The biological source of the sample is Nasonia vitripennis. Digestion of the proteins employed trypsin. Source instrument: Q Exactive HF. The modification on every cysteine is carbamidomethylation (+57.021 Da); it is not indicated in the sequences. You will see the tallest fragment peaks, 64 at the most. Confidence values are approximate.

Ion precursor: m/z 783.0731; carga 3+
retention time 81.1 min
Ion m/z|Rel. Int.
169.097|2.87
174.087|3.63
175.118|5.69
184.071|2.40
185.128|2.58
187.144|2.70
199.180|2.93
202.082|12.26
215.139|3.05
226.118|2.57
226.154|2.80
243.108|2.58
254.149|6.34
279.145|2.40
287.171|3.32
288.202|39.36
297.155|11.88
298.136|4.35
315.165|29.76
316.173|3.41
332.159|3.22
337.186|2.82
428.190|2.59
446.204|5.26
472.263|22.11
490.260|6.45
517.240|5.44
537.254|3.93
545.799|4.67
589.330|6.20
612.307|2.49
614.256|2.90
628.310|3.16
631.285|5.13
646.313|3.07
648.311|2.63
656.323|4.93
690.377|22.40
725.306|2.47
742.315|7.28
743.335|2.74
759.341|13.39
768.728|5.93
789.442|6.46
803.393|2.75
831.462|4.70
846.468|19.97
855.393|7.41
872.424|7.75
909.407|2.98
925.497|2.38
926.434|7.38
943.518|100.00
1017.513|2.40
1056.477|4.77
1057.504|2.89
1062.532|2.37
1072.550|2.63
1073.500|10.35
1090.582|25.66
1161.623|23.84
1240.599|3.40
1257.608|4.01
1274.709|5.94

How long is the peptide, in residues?
It has 22 residues.

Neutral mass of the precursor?
Computed: 2346.197 Da. Method: (m/z − 1.00728) × 3.

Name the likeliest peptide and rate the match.
NSLPAYNANQLAFPGVTVSDIR (very strong)

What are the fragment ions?
943.518 (y9) | 288.202 (y2) | 315.165 (b3) | 1090.582 (y10) | 1161.623 (y11) | 690.377 (y6) | 472.263 (y9++) | 846.468 (y8) | 202.082 (b2) | 297.155 (b3-H2O) | 1073.500 (b10) | 789.442 (y7) | 490.260 (y4) | 254.149 (int PGV) | 589.330 (y5) | 1274.709 (y12) | 175.118 (y1) | 517.240 (int PAYNA) | 446.204 (int PAYN) | 631.285 (int PAYNAN) | 1056.477 (b10-NH3) | 545.799 (y10++) | 298.136 (b3-NH3) | 1257.608 (b12) | 174.087 (a2) | 1240.599 (b12-NH3) | 287.171 (a3) | 332.159 (int PAY) | 628.310 (b6-H2O) | 646.313 (b6) | 169.097 (int PA) | 743.335 (b7-NH3) | 428.190 (int NANQ) | 185.128 (int LA) | 243.108 (int NQ) | 184.071 (b2-H2O) | 925.497 (y9-H2O)

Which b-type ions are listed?
b2, b3, b6, b10 and b12.

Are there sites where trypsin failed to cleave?
It has none.

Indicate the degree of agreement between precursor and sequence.
The calculated m/z comes out at 783.0729, for an error of +0.3 ppm.

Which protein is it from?
Tyrosinase copper-binding domain-containing protein (100116823, A0A7M6UVN2), residues 414 to 435.